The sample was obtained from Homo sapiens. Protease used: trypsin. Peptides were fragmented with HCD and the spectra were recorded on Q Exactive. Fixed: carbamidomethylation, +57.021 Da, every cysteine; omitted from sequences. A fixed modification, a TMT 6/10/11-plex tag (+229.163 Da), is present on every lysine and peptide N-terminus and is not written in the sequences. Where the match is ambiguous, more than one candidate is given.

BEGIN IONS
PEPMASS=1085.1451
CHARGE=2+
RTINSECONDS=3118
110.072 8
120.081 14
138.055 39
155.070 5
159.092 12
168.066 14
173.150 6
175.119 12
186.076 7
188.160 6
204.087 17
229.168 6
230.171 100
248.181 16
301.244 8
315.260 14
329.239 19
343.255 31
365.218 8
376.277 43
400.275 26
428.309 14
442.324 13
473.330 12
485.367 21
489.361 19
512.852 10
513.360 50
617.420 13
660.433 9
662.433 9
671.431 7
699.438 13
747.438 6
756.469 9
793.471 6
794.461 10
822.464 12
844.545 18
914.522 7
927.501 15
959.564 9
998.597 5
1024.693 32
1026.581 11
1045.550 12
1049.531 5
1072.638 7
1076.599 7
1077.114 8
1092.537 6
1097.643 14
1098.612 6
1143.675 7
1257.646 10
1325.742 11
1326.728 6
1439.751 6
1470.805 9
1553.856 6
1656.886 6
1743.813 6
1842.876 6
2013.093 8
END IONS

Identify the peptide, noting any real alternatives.
LGIWGGNVALDNLQIK
Match confidence: firm, 99%

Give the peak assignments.
159.092 [imm W], 230.171 [intact tag], 315.260 [a1], 343.255 [b1], 376.277 [y1], 400.275 [b2], 485.367 [a3], 489.361 [y2], 513.360 [b3], 617.420 [y3], 699.438 [b4], 756.469 [b5], 844.545 [y5], 959.564 [y6], 998.597 [a8], 1026.581 [b8], 1097.643 [b9], 1325.742 [b11]

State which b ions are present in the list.
b1, b2, b3, b4, b5, b8, b9 and b11.

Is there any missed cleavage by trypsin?
None.

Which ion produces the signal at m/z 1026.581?
The m/z 1026.581 peak is b8, meaning the first 8 residues (LGIWGGNV), charge 1+.

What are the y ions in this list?
y1, y2, y3, y5 and y6.